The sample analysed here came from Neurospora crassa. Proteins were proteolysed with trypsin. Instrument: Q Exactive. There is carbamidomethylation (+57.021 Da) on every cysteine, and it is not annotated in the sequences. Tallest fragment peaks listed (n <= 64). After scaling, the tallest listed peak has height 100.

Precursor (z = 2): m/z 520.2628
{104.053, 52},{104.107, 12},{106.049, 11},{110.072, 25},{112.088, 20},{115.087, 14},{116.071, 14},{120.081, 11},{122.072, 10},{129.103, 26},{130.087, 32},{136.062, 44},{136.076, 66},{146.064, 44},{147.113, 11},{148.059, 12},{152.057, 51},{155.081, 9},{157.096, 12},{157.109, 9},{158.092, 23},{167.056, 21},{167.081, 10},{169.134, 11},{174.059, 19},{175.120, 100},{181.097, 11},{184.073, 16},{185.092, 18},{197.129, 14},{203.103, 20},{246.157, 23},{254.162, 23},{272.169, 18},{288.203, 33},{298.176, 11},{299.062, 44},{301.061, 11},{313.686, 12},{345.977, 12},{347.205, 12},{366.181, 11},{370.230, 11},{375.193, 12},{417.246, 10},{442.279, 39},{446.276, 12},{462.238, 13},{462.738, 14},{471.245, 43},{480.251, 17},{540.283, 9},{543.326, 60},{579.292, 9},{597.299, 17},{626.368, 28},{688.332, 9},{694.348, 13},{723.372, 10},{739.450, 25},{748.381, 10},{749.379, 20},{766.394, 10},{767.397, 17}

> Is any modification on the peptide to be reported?
Yes, namely phosphorylation on T4.

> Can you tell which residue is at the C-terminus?
Arginine, written R.

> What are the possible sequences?
TTLT(ph)PVATR
Probability correct: 99%

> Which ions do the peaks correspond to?
175.120 is y1; 543.326 is y5; 626.368 is y6-H3PO4; 739.450 is y7-H3PO4; 158.092 is y1-NH3; 203.103 is b2; 112.088 is Imm-R-NH3; 185.092 is b2-H2O; 272.169 is y5(2+); 313.686 is y6-H3PO4(2+); 446.276 is y4; 347.205 is y3; 298.176 is b3-H2O; 370.230 is y7-H3PO4(2+); 157.109 is y1-H2O

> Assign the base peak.
m/z 175.120 is due to y1, that is, the last residue (R), charge 1+.

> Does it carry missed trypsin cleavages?
Zero missed sites.